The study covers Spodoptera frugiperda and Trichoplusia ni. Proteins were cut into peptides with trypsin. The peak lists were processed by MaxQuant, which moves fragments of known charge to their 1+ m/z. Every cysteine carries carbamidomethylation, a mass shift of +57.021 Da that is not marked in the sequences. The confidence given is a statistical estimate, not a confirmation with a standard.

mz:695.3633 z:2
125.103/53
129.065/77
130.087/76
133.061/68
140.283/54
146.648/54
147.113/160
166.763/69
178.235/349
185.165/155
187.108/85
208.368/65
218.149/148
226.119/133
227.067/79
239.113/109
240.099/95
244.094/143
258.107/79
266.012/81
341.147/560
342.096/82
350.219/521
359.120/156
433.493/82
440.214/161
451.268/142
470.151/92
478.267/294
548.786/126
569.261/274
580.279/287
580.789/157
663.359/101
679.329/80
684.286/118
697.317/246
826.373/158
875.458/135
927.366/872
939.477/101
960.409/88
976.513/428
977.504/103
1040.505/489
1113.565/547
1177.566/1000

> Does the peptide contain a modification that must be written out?
Affirmative: oxidation on M6.

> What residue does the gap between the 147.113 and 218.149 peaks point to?
A gap of 71.036 fits alanine (A), residue mass 71.037.

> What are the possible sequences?
VIHTIM(+15.99)NSPYAK
Assignment confidence: 0.99
Lower-ranked matches: nothing close

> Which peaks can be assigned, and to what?
y1-NH3 = 130.087, y1 = 147.113, a2 = 185.165, y2 = 218.149, b3 = 350.219, b4 = 451.268, y4 = 478.267, y10-H2O²⁺ = 580.279, precursor-CH4SO²⁺ = 663.359, y6 = 679.329, y7 = 826.373, y8-CH4SO = 875.458, y9-CH4SO = 976.513, y9 = 1040.505, y10-CH4SO = 1113.565, y10 = 1177.566

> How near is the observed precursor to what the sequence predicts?
m/z calculated: 695.3634. Resulting error: -0.1 ppm.